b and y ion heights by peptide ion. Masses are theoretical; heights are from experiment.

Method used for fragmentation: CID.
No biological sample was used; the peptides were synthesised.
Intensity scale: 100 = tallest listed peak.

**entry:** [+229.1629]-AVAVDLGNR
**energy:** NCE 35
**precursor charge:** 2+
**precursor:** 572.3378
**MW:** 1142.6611
175.119/1 (y1)
230.137/4 (y4 2+)
301.207/6 (b1)
372.704/2 (y7 2+)
400.276/7 (b2)
459.267/100 (y4)
471.313/10 (b3)
673.363/2 (y6)
685.408/92 (b5)
744.400/6 (y7)
798.492/4 (b6)
843.468/5 (y8)
855.514/2 (b7)
969.557/3 (b8)

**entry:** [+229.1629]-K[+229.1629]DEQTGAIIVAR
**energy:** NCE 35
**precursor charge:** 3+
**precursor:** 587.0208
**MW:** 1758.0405
175.119/5 (y1)
229.658/3 (y4 2+)
294.218/6 (b1 2+)
345.224/3 (y3)
351.731/100 (b2 2+)
416.252/31 (b3 2+)
458.309/8 (y4)
480.282/22 (b4 2+)
529.304/1 (y10 2+)
530.806/14 (b5 2+)
559.316/11 (b6 2+)
571.393/7 (y5)
594.835/38 (b7 2+)
642.430/7 (y6)
651.377/81 (b8 2+)
699.451/18 (y7)
702.455/3 (b2)
707.919/44 (b9 2+)
757.453/19 (b10 2+)
792.972/22 (b11 2+)
800.499/26 (y8)
831.498/1 (b3)
928.557/13 (y9)
1057.600/25 (y10)
1172.627/3 (y11)

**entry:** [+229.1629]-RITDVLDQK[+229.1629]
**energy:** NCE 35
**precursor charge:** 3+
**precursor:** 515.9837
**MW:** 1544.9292
193.639/2 (b1 2+)
300.705/3 (b3 2+)
310.184/2 (y3 2+)
358.219/100 (b4 2+)
366.726/1 (y4 2+)
376.276/18 (y1)
386.271/1 (b1)
407.753/17 (b5 2+)
464.295/34 (b6 2+)
473.774/1 (y6 2+)
499.355/3 (b2)
504.334/62 (y2)
521.808/42 (b7 2+)
585.838/12 (b8 2+)
619.361/26 (y3)
715.430/6 (b4)
732.445/8 (y4)
814.498/8 (b5)
831.514/26 (y5)
927.582/3 (b6)
1042.609/3 (b7)

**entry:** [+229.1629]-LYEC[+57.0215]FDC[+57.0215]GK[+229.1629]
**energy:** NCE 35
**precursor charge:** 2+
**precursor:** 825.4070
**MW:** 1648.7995
343.254/21 (b1)
376.276/7 (y1)
433.297/9 (y2)
506.318/17 (b2)
593.328/100 (y3)
635.360/35 (b3)
708.355/18 (y4)
795.391/14 (b4)
855.423/16 (y5)
942.459/10 (b5)
1015.454/39 (y6)
1057.486/93 (b6)
1144.496/23 (y7)
1217.517/6 (b7)
1274.538/4 (b8)
1307.560/40 (y8)

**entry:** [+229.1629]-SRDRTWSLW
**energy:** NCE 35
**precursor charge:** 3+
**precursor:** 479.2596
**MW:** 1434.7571
205.097/71 (y1)
237.155/18 (b2 2+)
294.669/94 (b3 2+)
318.181/18 (y2)
372.719/24 (b4 2+)
405.213/24 (y3)
423.243/12 (b5 2+)
516.283/18 (b6 2+)
559.799/41 (b7 2+)
560.288/29 (y8 2+)
588.330/29 (b3)
616.341/100 (b8 2+)
848.441/29 (y6)

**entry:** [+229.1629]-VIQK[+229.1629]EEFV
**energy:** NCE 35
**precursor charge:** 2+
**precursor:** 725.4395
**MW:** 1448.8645
329.239/28 (b1)
442.323/17 (b2)
464.323/10 (b4 2+)
528.845/32 (b5 2+)
561.324/2 (y7 2+)
570.381/11 (b3)
593.366/96 (b6 2+)
666.900/100 (b7 2+)
880.498/15 (y5)
927.639/2 (b4)
1008.556/16 (y6)
1056.682/2 (b5)
1121.640/40 (y7)
1185.724/1 (b6)

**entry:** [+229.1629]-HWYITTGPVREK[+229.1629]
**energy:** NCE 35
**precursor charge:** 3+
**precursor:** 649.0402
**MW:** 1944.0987
331.213/1 (y3 2+)
358.690/5 (b3 2+)
367.229/18 (b1)
376.276/9 (y1)
415.232/2 (b4 2+)
429.274/2 (y5 2+)
457.785/6 (y6 2+)
505.318/12 (y2)
508.309/5 (y7 2+)
544.790/1 (b7 2+)
553.308/11 (b2)
558.832/10 (y8 2+)
593.316/2 (b8 2+)
615.374/17 (y9 2+)
642.851/3 (b9 2+)
696.906/38 (y10 2+)
716.372/13 (b3)
720.901/7 (b10 2+)
760.488/1 (y4)
785.422/6 (b11 2+)
789.946/100 (y11 2+)
829.456/10 (b4)
857.541/4 (y5)
914.562/4 (y6)
930.503/3 (b5)
1015.610/2 (y7)
1031.551/1 (b6)
1088.573/2 (b7)
1116.657/5 (y8)
1229.741/3 (y9)
1392.805/3 (y10)

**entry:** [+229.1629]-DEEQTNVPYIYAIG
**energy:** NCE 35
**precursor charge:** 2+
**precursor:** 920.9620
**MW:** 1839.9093
345.197/8 (b1)
423.224/4 (y4)
699.371/4 (y6)
731.341/2 (b4)
796.424/44 (y7)
832.389/2 (b5)
895.492/8 (y8)
946.432/10 (b6)
1045.500/100 (b7)
1305.616/4 (b9)
1418.700/12 (b10)
1496.727/2 (y13)

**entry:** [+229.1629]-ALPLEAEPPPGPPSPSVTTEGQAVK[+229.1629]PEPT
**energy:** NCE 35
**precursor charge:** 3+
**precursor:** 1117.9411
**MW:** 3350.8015
414.291/3 (b2)
443.214/10 (y4)
642.854/1 (y10 2+)
753.471/2 (b5)
800.472/16 (y5)
824.508/2 (b6)
836.951/1 (y14 2+)
885.478/3 (y15 2+)
899.540/7 (y6)
953.551/64 (b7)
970.577/6 (y7)
1026.047/12 (y18 2+)
1050.603/4 (b8)
1151.610/4 (y21 2+)
1155.657/3 (y9)
1200.136/77 (y22 2+)
1244.709/1 (b10)
1264.658/2 (y23 2+)
1301.730/7 (b11)
1455.305/100 (b25 2+)
1486.795/2 (y12)
1568.353/13 (b27 2+)
1582.868/1 (b14)

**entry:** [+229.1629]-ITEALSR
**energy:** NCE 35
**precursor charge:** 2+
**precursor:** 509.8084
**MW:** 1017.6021
175.119/27 (y1)
262.151/4 (y2)
288.161/12 (y5 2+)
343.254/36 (b1)
375.235/4 (y3)
444.302/13 (b2)
446.272/100 (y4)
573.345/87 (b3)
575.315/12 (y5)
644.382/60 (b4)
676.362/73 (y6)
757.466/78 (b5)
844.498/52 (b6)

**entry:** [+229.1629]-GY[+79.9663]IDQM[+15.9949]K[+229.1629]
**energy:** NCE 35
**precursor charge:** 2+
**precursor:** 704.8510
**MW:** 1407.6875
376.276/11 (y1)
523.311/3 (y2)
530.221/3 (b2)
643.305/4 (b3)
651.370/57 (y3)
758.332/100 (b4)
766.397/3 (y4)
879.481/3 (y5)
886.391/8 (b5)
1033.426/6 (b6)